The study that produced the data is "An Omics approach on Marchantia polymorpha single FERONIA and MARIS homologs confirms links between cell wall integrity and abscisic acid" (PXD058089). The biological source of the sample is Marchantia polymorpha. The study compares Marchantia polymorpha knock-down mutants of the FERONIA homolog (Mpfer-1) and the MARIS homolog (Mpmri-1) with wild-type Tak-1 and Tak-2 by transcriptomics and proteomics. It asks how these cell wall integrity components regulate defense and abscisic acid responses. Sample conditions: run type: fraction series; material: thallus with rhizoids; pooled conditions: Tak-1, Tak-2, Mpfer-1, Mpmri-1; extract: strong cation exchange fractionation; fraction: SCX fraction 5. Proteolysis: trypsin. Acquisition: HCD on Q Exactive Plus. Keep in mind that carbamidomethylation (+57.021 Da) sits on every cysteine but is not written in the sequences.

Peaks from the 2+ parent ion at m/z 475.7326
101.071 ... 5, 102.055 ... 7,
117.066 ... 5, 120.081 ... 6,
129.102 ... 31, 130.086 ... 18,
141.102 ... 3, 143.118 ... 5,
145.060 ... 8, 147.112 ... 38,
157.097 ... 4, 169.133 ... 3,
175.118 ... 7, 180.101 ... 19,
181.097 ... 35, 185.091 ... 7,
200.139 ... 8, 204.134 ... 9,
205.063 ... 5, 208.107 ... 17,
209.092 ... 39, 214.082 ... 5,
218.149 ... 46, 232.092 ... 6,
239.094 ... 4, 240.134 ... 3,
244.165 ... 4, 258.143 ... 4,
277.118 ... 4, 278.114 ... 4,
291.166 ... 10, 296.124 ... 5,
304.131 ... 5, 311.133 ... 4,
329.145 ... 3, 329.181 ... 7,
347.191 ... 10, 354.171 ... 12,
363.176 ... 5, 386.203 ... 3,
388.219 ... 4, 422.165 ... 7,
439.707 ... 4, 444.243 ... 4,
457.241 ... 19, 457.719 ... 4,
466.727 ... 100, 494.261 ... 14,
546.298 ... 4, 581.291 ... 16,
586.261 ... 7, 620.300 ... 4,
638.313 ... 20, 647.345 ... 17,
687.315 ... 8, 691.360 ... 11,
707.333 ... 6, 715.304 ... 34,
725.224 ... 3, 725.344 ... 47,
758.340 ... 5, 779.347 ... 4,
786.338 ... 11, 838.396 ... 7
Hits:
* QPSGSFEAK	confident, 99%
Chemical formula: C41H63N11O15
Monoisotopic mass: 949.4505 Da
Precursor error: +0.1 ppm
Matched intensity: 71%
Bonds covered: 7 of 8
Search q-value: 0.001
Protein match: GRAM domain-containing protein (AXG93_392s1190, A0A176WSL9)
Position in protein: 79-87
Measured neutral mass: 949.451 Da
Matched peaks:
147.112: y1
218.149: y2
347.191: y3
494.261: y4
581.291: y5
638.313: y6
725.344: y7
363.176: y7 2+
129.102: y1-H2O
130.086: y1-NH3
200.139: y2-H2O
329.181: y3-H2O
620.300: y6-H2O
707.333: y7-H2O
354.171: y7-H2O 2+
208.107: b2-H2O
209.092: b2-NH3
296.124: b3-NH3
586.261: b6-H2O
715.304: b7-H2O
786.338: b8-H2O
101.071: a1
466.727: precursor-H2O 2+
117.066: int. SG-CO
145.060: int. SG
157.097: int. PS-CO
185.091: int. PS
214.082: int. SGS-H2O
232.092: int. SGS
277.118: int. FE
329.145: int. PSGS
102.055: E immonium
120.081: F immonium